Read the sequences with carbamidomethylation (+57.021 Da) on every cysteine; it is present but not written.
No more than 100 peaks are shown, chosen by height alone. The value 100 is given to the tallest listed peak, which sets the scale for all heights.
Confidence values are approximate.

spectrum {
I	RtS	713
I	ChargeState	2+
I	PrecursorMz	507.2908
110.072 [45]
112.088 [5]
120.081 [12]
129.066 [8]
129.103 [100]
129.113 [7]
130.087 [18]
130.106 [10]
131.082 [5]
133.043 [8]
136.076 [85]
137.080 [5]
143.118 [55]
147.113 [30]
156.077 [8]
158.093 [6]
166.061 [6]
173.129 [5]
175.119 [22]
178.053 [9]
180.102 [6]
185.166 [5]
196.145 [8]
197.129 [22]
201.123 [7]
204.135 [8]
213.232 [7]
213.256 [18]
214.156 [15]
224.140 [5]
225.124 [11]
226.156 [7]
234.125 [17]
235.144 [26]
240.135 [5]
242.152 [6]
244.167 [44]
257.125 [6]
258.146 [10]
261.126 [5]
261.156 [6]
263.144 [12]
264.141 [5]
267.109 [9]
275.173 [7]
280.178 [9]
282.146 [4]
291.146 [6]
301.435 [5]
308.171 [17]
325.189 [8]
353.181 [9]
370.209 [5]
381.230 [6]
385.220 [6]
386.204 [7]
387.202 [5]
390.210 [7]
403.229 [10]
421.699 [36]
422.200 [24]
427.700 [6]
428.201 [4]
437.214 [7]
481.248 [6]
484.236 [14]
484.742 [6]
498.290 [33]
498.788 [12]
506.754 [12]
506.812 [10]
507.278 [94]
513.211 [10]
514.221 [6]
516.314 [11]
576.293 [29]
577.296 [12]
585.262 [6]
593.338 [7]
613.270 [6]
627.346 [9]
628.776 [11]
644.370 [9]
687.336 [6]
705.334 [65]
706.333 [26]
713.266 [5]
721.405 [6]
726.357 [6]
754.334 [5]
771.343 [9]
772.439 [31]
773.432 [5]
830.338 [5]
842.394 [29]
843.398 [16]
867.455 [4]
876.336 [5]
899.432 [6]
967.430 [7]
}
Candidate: QLGAQIQQK
Confidence in the match: 99%
Molecular formula: C43H76N14O14; Monoisotopic mass: 1012.5665 Da; Share of listed intensity explained: 27%; Bonds covered: 6 of 8; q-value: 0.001; Protein match: Protein unc-45 homolog A (unc45a, Q567I0); Position in protein: 118-126; Species: Danio rerio
Fragment annotation:
- 129.103: y1-H2O
- 498.290: precursor-H2O^2
- 772.439: y7
- 147.113: y1
- 130.087: y1-NH3
- 214.156: a2
- 498.788: precursor-H2O^2 isotope
- 225.124: b2-NH3
- 516.314: y4
- 403.229: y3
- 258.146: y2-NH3
- 130.106: y1-H2O isotope
- 353.181: b4-NH3
- 644.370: y5
- 627.346: y5-NH3
- 275.173: y2
- 593.338: b6-H2O
- 386.204: y3-NH3
- 257.125: int GAQ
- 242.152: b2
- 721.405: b7-H2O
- 385.220: y3-H2O
- 481.248: b5-NH3
- 224.140: b2-H2O
- 370.209: b4
- 282.146: b3-NH3
- 867.455: b8

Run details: Source species: Danio rerio. Conditions of this sample: material: gastrointestinal tract. Protease for the digest: trypsin. Recorded with HCD fragmentation (instrument: Q Exactive HF).